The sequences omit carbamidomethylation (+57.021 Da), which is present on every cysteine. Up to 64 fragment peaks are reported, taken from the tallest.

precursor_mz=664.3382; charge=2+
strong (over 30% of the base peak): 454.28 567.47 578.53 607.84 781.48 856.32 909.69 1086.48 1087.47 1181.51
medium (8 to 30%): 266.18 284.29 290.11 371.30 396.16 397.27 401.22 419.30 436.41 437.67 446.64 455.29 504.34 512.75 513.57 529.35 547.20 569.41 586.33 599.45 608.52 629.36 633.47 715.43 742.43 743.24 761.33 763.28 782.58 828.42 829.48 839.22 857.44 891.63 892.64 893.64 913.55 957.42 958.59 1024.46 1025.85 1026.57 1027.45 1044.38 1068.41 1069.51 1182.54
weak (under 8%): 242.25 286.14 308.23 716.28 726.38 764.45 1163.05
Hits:
1. GDMDQLTIGIHK	near certain
Calculated mass: 1326.6602 Da
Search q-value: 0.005
Stretches of unproven order: G1-D2, L6-T7
Peak labels: 284.29 [y2]; 397.27 [y3]; 454.28 [y4]; 567.47 [y5]; 781.48 [y7]; 909.69 [y8]; 1024.46 [y9]; 512.75 [y9^2]; 578.53 [y10^2]; 419.30 [b4]; 547.20 [b5]; 761.33 [b7]; 1044.38 [b10]; 1181.51 [b11]; 266.18 [y2-H2O]; 891.63 [y8-H2O]; 286.14 [b3-H2O]; 401.22 [b4-H2O]; 743.24 [b7-H2O]; 856.32 [b8-H2O]; 913.55 [b9-H2O]; 1026.57 [b10-H2O]; 455.29 [y4 isotope]; 782.58 [y7 isotope]; 857.44 [b8-H2O isotope]; 1182.54 [b11 isotope]

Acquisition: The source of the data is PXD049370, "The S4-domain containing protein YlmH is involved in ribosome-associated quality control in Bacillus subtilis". Organism(s): Bacillus subtilis subsp. subtilis str. 168. Sample details: strain: 168; material: cells; medium: LB; extract: anti-FLAG affinity pull-down, in-gel tryptic digest. Proteins were subjected to digestion with trypsin. Recorded on Q Exactive Plus. MS2 resolution: low (0.5 m/z tolerance).